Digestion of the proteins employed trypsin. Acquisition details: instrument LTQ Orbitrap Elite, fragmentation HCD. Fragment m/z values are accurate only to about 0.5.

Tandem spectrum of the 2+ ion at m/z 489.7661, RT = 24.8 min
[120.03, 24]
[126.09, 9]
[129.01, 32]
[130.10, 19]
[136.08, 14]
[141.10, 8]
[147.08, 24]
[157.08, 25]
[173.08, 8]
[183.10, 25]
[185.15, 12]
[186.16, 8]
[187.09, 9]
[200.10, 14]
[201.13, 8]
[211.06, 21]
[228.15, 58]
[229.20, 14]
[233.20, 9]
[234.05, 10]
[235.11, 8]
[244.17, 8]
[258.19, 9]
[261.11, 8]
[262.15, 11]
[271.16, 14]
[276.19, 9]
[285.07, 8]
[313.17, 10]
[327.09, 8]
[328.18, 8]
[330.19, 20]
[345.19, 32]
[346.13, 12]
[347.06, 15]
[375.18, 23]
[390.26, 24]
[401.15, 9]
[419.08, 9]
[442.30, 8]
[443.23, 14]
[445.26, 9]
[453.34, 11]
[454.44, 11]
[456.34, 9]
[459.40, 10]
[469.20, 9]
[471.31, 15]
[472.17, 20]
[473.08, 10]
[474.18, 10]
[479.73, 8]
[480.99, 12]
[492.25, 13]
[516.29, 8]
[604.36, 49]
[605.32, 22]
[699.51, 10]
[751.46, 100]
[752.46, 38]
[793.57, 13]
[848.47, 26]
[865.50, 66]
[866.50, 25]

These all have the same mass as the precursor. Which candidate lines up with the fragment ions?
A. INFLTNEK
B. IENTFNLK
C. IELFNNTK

Answer A: INFLTNEK.

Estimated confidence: near certain
Interpreted peaks: 120.03 imm. F, 147.08 y(1), 200.10 a(2), 211.06 b(2)-NH3, 228.15 b(2), 258.19 y(2)-H2O, 276.19 y(2), 375.18 b(3), 390.26 y(3), 471.31 b(4)-NH3, 480.99 precursor-H2O++, 604.36 y(5), 605.32 y(5) iso1, 751.46 y(6), 752.46 y(6) iso1, 848.47 y(7)-NH3, 865.50 y(7), 866.50 y(7) iso1